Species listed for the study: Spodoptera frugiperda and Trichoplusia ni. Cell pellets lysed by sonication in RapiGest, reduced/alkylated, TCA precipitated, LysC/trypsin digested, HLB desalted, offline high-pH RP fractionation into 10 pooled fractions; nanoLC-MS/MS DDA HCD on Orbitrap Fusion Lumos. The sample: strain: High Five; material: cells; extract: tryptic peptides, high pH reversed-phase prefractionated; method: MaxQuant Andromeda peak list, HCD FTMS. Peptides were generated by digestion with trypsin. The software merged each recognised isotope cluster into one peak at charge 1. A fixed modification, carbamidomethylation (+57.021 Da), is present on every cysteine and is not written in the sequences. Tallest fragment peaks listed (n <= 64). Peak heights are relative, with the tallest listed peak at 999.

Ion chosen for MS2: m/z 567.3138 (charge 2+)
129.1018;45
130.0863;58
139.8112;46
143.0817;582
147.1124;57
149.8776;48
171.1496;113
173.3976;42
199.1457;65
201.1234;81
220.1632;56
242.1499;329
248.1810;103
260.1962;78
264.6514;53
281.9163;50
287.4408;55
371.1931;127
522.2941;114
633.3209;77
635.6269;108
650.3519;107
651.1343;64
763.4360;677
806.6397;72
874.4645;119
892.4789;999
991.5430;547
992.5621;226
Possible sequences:
1) (carb)-VVELQDFLK | 80%
Measured neutral mass: 1132.613 Da
Explained peaks:
y1: 147.1124
y2: 260.1962
y4: 522.2941
y5: 650.3519
y6: 763.4360
y7: 892.4789
y8: 991.5430
b1: 143.0817
b2: 242.1499
b3: 371.1931
y1-H2O: 129.1018
y1-NH3: 130.0863
y5-NH3: 633.3209
y7-H2O: 874.4645